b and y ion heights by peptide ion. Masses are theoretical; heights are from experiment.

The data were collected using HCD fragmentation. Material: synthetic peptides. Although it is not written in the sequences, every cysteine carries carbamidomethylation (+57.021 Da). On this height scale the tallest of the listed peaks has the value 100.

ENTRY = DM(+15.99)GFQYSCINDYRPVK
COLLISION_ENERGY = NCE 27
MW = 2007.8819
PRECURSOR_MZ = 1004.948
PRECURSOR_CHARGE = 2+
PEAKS
    147.113 [9] (y1)
    263.070 [52] (b2)
    320.091 [43] (b3)
    343.234 [52] (y3)
    467.159 [35] (b4)
    499.335 [26] (y4)
    595.218 [30] (b5)
    662.398 [100] (y5)
    758.281 [22] (b6)
    777.425 [22] (y6)
    873.917 [17] (y14²⁺)
    882.361 [4] (b14²⁺)
    891.468 [48] (y7)
    947.435 [9] (y15²⁺)
    1004.552 [22] (y8)
    1164.583 [22] (y9)
    1251.615 [65] (y10)
    1347.498 [9] (b11)
    1414.678 [39] (y11)
    1542.737 [13] (y12)
END

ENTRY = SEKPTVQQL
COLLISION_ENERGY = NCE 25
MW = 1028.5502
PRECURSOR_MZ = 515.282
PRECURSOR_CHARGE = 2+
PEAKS
    132.102 [24] (y1)
    217.082 [47] (b2)
    260.160 [61] (y2)
    321.676 [3] (b6²⁺)
    345.177 [16] (b3)
    385.706 [66] (b7²⁺)
    388.219 [20] (y3)
    442.230 [2] (b4)
    449.735 [69] (b8²⁺)
    487.287 [2] (y4)
    543.277 [14] (b5)
    642.346 [93] (b6)
    685.388 [42] (y6)
    770.404 [100] (b7)
    813.483 [31] (y7)
    898.463 [27] (b8)
END

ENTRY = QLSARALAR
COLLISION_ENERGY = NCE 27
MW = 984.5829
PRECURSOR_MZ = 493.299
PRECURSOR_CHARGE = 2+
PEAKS
    175.119 [100] (y1)
    242.150 [34] (b2)
    246.156 [11] (y2)
    329.211 [6] (y6²⁺)
    359.240 [10] (y3)
    372.727 [13] (y7²⁺)
    406.243 [4] (b8²⁺)
    430.277 [30] (y4)
    556.320 [7] (b5)
    627.357 [4] (b6)
    740.441 [8] (b7)
    744.448 [31] (y7)
    811.478 [75] (b8)
END

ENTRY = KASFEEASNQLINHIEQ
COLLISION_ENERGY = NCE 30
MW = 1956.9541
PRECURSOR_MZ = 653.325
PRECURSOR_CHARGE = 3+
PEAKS
    147.076 [100] (y1)
    200.139 [4] (b2)
    276.119 [6] (y2)
    287.171 [4] (b3)
    346.666 [3] (b6²⁺)
    377.198 [3] (y6²⁺)
    382.185 [5] (b7²⁺)
    389.203 [2] (y3)
    433.740 [2] (y7²⁺)
    434.240 [7] (b4)
    482.722 [12] (b9²⁺)
    526.262 [14] (y4)
    546.751 [26] (b10²⁺)
    563.282 [15] (b5)
    603.293 [7] (b11²⁺)
    640.305 [33] (y5)
    692.325 [26] (b6)
    753.389 [54] (y6)
    763.362 [37] (b7)
    785.386 [23] (b14²⁺)
    841.928 [10] (b15²⁺)
    850.394 [22] (b8)
    866.473 [29] (y7)
    906.450 [28] (b16²⁺)
    964.437 [13] (b9)
    994.532 [4] (y8)
    1092.496 [24] (b10)
    1205.580 [7] (b11)
END

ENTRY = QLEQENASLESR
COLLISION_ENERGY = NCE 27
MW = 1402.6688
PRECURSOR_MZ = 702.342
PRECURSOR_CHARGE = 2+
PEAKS
    175.119 [9] (y1)
    242.150 [45] (b2)
    262.151 [59] (y2)
    371.193 [41] (b3)
    391.194 [50] (y3)
    499.251 [9] (b4)
    504.278 [32] (y4)
    517.249 [14] (y9²⁺)
    581.770 [5] (y10²⁺)
    591.310 [91] (y5)
    628.294 [5] (b5)
    638.312 [5] (y11²⁺)
    662.347 [55] (y6)
    776.390 [100] (y7)
    905.432 [77] (y8)
    1033.491 [59] (y9)
    1162.533 [86] (y10)
    1275.618 [5] (y11)
END

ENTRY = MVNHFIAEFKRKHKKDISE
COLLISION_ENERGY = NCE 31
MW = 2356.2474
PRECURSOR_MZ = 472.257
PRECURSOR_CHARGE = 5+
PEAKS
    148.060 [100] (y1)
    231.116 [7] (b2)
    235.092 [30] (y2)
    241.613 [2] (b4²⁺)
    315.147 [2] (b5²⁺)
    348.177 [2] (y3)
    423.586 [7] (y10³⁺)
    428.730 [4] (y7²⁺)
    472.609 [27] (y11³⁺)
    482.218 [6] (b4)
    492.777 [2] (y8²⁺)
    501.275 [6] (b12³⁺)
    515.623 [4] (y12³⁺)
    539.302 [21] (y13³⁺)
    546.961 [3] (b13³⁺)
    570.828 [5] (y9²⁺)
    576.997 [17] (y14³⁺)
    626.019 [19] (y15³⁺)
    629.286 [4] (b5)
    632.358 [4] (b15³⁺)
    634.875 [16] (y10²⁺)
    671.706 [20] (y16³⁺)
    708.410 [12] (y11²⁺)
    709.720 [5] (y17³⁺)
    719.393 [4] (y6)
    772.931 [7] (y12²⁺)
    808.449 [17] (y13²⁺)
    864.991 [13] (y14²⁺)
    938.526 [5] (y15²⁺)
END